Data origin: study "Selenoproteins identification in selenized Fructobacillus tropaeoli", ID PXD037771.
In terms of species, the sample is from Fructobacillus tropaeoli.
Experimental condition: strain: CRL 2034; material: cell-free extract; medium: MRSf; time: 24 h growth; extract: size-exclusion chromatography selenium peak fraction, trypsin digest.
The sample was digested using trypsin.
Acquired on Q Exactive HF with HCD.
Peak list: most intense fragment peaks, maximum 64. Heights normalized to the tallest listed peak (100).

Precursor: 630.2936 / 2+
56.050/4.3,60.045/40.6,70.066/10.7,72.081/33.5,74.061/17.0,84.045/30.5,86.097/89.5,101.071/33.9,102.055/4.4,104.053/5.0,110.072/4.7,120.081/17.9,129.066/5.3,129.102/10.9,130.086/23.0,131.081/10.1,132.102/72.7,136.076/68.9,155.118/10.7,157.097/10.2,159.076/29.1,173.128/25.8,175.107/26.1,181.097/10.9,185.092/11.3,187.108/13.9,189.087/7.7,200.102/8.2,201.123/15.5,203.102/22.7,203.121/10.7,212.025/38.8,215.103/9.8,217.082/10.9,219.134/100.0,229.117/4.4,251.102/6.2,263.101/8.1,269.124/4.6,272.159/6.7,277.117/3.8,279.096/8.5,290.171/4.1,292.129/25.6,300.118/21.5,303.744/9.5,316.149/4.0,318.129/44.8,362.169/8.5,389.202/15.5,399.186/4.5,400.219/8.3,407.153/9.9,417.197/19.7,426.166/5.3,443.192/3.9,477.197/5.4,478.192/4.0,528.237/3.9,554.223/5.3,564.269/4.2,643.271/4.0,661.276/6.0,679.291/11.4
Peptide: TTDVFDYQASL
Confidence: very strong
Close rivals: none found
PTMs: none; Molecular formula: C56H82N12O21; Calculated mass: 1258.5717 Da; Precursor mass error: +0.7 ppm; Intensity explained: 81%; Bonds covered: 8 of 10; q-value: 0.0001; Precursor neutral mass: 1258.573 Da; Stretches of unproven order: Y7-Q8
Peaks accounted for: 132.10: y1 | 219.13: y2 | 290.17: y3 | 203.10: b2 | 318.13: b3 | 417.20: b4 | 564.27: b5 | 679.29: b6 | 201.12: y2-H2O | 272.16: y3-H2O | 400.22: y4-H2O | 185.09: b2-H2O | 300.12: b3-H2O | 399.19: b4-H2O | 661.28: b6-H2O | 74.06: a1 | 175.11: a2 | 389.20: a4 | 131.08: int(AS-CO) | 159.08: int(AS) | 187.11: int(DV-CO) | 189.09: int(TD-CO) | 200.10: int(QA) | 215.10: int(DV) | 217.08: int(TD) | 251.10: int(DY-CO) | 263.10: int(FD) | 279.10: int(DY) | 292.13: int(YQ) | 316.15: int(TDV) | 362.17: int(DVF) | 407.15: int(DYQ) | 426.17: int(FDY) | 477.20: int(DVFD) | 478.19: int(DYQA) | 554.22: int(FDYQ) | 60.05: imm S | 72.08: imm V | 84.05: imm Q-NH3 | 86.10: imm L/I | 101.07: imm Q | 120.08: imm F | 136.08: imm Y